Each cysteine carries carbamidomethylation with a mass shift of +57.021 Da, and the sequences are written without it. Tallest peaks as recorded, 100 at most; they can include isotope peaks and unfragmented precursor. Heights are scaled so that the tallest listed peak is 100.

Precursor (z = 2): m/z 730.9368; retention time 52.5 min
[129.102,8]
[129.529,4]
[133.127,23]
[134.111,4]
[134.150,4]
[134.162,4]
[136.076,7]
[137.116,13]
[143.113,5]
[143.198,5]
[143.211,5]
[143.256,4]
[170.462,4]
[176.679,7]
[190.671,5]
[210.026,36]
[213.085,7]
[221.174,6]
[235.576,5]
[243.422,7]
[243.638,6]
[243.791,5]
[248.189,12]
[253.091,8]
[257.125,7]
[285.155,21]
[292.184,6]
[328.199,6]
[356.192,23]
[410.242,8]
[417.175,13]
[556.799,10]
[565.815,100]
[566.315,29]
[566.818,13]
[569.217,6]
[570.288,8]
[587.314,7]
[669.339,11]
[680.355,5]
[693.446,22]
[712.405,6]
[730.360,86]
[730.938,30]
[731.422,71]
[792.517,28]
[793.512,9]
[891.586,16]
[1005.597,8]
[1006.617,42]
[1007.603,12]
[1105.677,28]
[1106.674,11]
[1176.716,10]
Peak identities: 248.189 y2 +PK[Label:2H(4)], 693.446 y7, 792.517 y8 +V, 891.586 y9 +V, 1006.617 y10 +D, 1105.677 y11 +V, 1176.716 y12 +A, 285.155 b3 +VGQ, 356.192 b4 +A, 570.288 b6 +VD, 133.127 y1-H2O, 134.111 y1-NH3, 129.102 a2, 328.199 a4, 730.938 prec²⁺, 257.125 internal-GQA, 1106.674 y11+i
Proposed peptide: VGQAVDVVGQAGK[Label:2H(4)]PK[Label:2H(4)]
ID confidence: 0.99
Modifications: a SILAC label on K13 and a SILAC label on K15; Chemical formula: C63H101[2H]8N19O20; Theoretical neutral mass: 1459.8598 Da; Explained intensity: 35%; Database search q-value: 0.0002; Order taken from the database: V1-Q3, G9-K13, P14-K15

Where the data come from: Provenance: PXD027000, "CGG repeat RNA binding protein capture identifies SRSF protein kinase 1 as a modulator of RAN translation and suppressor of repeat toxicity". The biological source of the sample is Homo sapiens. Digestion protease: trypsin. The measurements used Orbitrap Fusion as the mass spectrometer and HCD for fragmentation.